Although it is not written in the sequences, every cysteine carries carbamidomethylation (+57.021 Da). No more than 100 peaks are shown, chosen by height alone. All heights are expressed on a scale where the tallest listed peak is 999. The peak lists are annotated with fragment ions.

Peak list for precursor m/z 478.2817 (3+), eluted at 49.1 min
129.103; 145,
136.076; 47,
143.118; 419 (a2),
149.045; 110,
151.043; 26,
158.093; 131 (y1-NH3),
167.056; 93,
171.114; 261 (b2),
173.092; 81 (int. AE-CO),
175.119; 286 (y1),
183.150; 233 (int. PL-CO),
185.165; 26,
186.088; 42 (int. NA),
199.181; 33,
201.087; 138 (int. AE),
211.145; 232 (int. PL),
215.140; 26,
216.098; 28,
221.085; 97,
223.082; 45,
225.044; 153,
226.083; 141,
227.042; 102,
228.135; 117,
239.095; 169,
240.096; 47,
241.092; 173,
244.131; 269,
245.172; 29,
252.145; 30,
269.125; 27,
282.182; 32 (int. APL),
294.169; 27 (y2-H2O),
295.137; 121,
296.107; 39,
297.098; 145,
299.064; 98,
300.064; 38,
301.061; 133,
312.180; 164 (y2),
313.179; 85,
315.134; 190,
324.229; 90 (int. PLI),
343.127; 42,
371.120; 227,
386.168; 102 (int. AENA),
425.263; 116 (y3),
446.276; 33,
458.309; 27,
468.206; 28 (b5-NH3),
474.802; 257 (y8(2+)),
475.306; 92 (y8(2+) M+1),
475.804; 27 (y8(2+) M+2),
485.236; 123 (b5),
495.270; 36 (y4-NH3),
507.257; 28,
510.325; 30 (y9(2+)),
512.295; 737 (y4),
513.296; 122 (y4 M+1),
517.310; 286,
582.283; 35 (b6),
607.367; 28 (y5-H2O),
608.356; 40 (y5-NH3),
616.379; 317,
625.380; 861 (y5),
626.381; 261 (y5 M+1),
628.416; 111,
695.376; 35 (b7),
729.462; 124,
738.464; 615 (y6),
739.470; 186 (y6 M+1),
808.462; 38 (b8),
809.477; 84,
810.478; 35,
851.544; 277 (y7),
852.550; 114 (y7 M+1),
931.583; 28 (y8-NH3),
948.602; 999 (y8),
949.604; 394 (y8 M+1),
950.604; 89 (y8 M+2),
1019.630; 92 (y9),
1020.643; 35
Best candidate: VAENAPLILSIHR 99%
Mods: none | Formula: C64H109N19O18 | Calculated monoisotopic mass: 1431.8198 Da | Error: +2.4 ppm | Share of listed intensity explained: 66% | Bonds covered: 10 of 12 | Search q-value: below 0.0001 | Species: Brucella abortus | Order taken from the database: V1-A2, E3-N4

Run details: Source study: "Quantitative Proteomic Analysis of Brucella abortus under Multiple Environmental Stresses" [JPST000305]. The biological source of the sample is Brucella abortus. Conditions of this sample: strain: 104-M; material: cells. Proteolysis: trypsin. The measurements were made on Q Exactive.